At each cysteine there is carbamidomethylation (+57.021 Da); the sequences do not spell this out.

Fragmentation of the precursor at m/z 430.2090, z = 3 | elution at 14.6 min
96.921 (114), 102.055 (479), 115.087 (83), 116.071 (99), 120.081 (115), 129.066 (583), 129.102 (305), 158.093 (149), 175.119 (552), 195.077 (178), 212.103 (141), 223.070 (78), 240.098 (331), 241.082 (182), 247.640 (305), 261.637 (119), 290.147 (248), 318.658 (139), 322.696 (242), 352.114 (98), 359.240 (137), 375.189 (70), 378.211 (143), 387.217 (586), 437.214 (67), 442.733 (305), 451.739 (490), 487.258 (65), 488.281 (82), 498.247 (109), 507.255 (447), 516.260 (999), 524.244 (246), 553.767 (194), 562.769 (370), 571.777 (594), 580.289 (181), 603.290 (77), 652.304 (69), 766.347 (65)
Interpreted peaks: 175.119 [y1 +R]; 359.240 [y3 +AI]; 488.281 [y4 +E]; 322.696 [y5++ +R]; 387.217 [y6++ +E]; 451.739 [y7++ +E]; 516.260 [y8++ +E]; 580.289 [y9++ +Q]; 158.093 [y1-NH3]; 378.211 [y6-H2O++]; 442.733 [y7-H2O++]; 507.255 [y8-H2O++]; 571.777 [y9-NH3++]; 240.098 [b2-H2O]; 241.082 [b2-NH3]; 102.055 [a1]
Peptide: EQEEEREAIR (confidence 99%)
Modified residues: none
Chemical formula: C51H85N17O22
Calculated mass: 1287.6055 Da
Precursor mass error: -0.3 ppm
Explained intensity: 60%
Observed mass: 1287.605 Da

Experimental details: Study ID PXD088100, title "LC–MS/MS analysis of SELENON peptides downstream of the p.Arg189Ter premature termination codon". Species: Homo sapiens. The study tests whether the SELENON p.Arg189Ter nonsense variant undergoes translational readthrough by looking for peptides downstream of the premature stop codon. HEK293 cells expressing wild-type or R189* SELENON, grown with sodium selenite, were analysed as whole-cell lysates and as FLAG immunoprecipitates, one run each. Proteins were digested with trypsin. The instrument in this experiment was Q Exactive; ions were fragmented by HCD.